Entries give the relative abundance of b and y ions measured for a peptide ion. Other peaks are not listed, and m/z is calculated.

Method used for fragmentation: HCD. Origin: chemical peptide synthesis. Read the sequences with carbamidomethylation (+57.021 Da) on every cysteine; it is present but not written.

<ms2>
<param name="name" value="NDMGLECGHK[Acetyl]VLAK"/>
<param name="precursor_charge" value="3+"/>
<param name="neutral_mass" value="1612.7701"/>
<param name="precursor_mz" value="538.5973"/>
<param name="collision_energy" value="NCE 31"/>
<mz_values>147.113 218.150 230.077 331.234 361.118 369.237 397.748 430.302 477.763 542.284 598.826 600.408 627.337 692.857 750.371 794.488 954.519 1083.562</mz_values>
<intensity_values>180 200 400 120 90 40 30 80 220 320 210 110 999 500 110 170 200 130</intensity_values>
<ann>"y1" "y2" "b2" "y3" "b3" "y6^2" "y7^2" "y4" "y8^2" "y9^2" "y10^2" "y5" "y11^2" "y12^2" "y13^2" "y7" "y8" "y9"</ann>
</ms2>

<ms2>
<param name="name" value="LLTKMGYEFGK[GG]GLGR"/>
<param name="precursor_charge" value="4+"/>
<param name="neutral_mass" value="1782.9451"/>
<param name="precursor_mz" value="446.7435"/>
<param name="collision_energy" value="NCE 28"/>
<mz_values>175.119 227.175 232.140 294.183 322.694 328.223 345.224 351.206 402.246 424.741 486.250 489.262 519.933 542.281 557.628 570.793 587.359 599.304 644.384 664.824 701.405 720.371 728.872 779.396 807.443 848.474 936.486 977.516 1197.601</mz_values>
<intensity_values>60 230 250 80 180 10 110 150 999 240 90 60 500 110 360 110 40 150 200 280 330 20 160 150 30 180 50 50 30</intensity_values>
<ann>"y1" "b2" "y2" "b5^2" "b6^2" "b3" "y3" "y6^2" "y4" "y7^2" "y12^3" "y8^2" "y13^3" "b9^2" "y14^3" "y9^2" "b5" "y10^2" "y5" "y11^2" "y6" "b12^2" "y12^2" "y13^2" "b7" "y7" "b8" "y8" "y10"</ann>
</ms2>

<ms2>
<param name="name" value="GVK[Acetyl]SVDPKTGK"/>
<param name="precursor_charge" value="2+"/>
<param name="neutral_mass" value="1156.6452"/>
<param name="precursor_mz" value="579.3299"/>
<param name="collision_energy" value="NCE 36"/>
<mz_values>147.113 157.097 204.134 305.182 327.203 414.235 433.277 501.285 530.330 628.330 645.357 744.425 831.457 1001.563</mz_values>
<intensity_values>50 110 80 230 260 30 50 130 999 60 110 110 350 110</intensity_values>
<ann>"y1" "b2" "y2" "y3" "b3" "b4" "y4" "y9^2" "y5" "b6" "y6" "y7" "y8" "y9"</ann>
</ms2>

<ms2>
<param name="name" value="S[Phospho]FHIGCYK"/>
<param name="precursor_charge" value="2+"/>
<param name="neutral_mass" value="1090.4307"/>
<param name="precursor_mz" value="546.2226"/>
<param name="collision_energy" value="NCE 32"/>
<mz_values>147.113 310.176 389.189 452.133 462.723 470.207 527.228 640.312 777.371</mz_values>
<intensity_values>500 230 749 80 70 90 759 999 210</intensity_values>
<ann>"y1" "y2" "y6^2" "b3" "y7^2" "y3" "y4" "y5" "y6"</ann>
</ms2>

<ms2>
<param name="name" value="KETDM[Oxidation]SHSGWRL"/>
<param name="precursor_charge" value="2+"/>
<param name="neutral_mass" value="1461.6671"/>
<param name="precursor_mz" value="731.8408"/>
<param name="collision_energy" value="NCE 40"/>
<mz_values>258.145 288.203 359.193 378.201 474.219 474.282 531.304 603.272 618.336 755.395 842.427 989.462</mz_values>
<intensity_values>357 190 167 143 214 119 476 95 999 666 642 71</intensity_values>
<ann>"b2" "y2" "b3" "y6^2" "b4" "y3" "y4" "y10^2" "y5" "y6" "y7" "y8"</ann>
</ms2>

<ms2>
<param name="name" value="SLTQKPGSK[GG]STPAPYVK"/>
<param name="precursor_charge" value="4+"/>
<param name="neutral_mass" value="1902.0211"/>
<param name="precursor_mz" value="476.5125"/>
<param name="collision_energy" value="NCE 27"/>
<mz_values>147.113 201.123 246.181 253.652 302.171 337.697 388.221 409.245 430.230 442.905 449.242 506.297 534.626 552.806 553.290 558.325 568.309 577.334 586.312 596.322 615.328 624.833 673.359 674.387 699.373 737.407 775.435 801.436 862.467</mz_values>
<intensity_values>80 390 120 230 40 330 30 80 20 10 30 999 20 20 20 20 320 130 20 10 20 10 210 719 30 200 50 50 70</intensity_values>
<ann>"y1" "b2" "y2" "y4^2" "b3" "y6^2" "y7^2" "y3" "b4" "b12^3" "y12^3" "y4" "y14^3" "y9^2" "b15^3" "b5" "y15^3" "y5" "b16^3" "y10^2" "b11^2" "y11^2" "y12^2" "y6" "b13^2" "y13^2" "y7" "y14^2" "y8"</ann>
</ms2>